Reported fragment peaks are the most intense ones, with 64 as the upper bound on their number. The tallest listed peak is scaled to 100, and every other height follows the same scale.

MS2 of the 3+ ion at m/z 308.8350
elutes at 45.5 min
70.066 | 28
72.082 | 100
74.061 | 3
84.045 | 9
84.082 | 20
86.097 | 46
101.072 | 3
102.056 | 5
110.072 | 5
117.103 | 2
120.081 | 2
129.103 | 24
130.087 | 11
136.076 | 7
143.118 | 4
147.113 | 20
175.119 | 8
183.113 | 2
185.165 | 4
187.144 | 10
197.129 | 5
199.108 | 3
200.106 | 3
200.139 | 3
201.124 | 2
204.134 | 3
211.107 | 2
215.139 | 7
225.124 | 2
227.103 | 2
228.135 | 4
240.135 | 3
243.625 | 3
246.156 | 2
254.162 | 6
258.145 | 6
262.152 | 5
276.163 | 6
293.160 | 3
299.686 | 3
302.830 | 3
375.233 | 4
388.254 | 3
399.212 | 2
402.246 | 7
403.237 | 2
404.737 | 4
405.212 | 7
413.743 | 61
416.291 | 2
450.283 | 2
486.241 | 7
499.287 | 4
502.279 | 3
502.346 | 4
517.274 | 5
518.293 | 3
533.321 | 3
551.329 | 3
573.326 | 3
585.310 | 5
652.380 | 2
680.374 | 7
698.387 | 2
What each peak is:
72.082	imm. V
86.097	imm. L/I
70.066	imm. P
84.045	imm. E-H2O
175.119	y1
486.241	y4
405.212	y7-H2O++
110.072	imm. H
102.056	imm. E
585.310	y5
262.152	y2
293.160	y5++
200.106	y3++
302.830	precursor-H2O+++
199.108	a2
243.625	y4++
227.103	b2
698.387	y6
399.212	y3
Best candidate: PEIVSHSR (75%)

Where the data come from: The sample material stems from Saccharomyces cerevisiae. The sample: treatment: anti-FLAG pull-down (bait Xrn1-FLAG); extract: SDS-PAGE in-gel tryptic digest. The proteins had been digested by trypsin. Instrument: Q Exactive, HCD.